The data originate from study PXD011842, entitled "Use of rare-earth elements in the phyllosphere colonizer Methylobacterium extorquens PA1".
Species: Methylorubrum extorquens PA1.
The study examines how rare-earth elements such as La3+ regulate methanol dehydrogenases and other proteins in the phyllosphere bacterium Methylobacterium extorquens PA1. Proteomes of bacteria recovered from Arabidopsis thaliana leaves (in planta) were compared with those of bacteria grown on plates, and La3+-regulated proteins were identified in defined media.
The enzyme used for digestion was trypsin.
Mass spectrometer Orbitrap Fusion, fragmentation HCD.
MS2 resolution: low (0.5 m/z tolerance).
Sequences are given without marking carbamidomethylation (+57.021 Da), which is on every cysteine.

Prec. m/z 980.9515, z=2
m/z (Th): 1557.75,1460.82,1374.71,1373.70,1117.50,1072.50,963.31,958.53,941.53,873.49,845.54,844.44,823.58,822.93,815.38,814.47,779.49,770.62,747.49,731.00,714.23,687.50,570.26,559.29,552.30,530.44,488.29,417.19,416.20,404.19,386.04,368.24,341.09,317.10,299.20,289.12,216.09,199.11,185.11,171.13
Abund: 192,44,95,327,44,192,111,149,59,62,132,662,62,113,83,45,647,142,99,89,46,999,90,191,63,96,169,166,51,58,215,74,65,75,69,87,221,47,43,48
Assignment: SQTSPSPGFNNPGMAAQNR, probability 99%
Mods: none
Formula: C80H125N27O29S
Monoisotopic mass: 1959.8857 Da
Precursor error: +1.4 ppm
Intensity explained: 88%
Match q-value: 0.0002
Peak annotations: {"417.19": "y3", "488.29": "y4", "559.29": "y5", "747.49": "y7", "844.44": "y8", "958.53": "y9", "1072.50": "y10", "1373.70": "y13", "687.50": "y13^2", "1460.82": "y14", "731.00": "y14^2", "1557.75": "y15", "779.49": "y15^2", "822.93": "y16^2", "873.49": "y17^2", "216.09": "b2", "317.10": "b3", "404.19": "b4", "1117.50": "b11", "941.53": "y9-NH3", "770.62": "y15-H2O^2", "199.11": "b2-NH3", "299.20": "b3-H2O", "386.04": "b4-H2O", "570.26": "b6-H2O", "714.23": "a8", "289.12": "a3 or y2", "845.54": "y8 isotope", "1374.71": "y13 isotope"}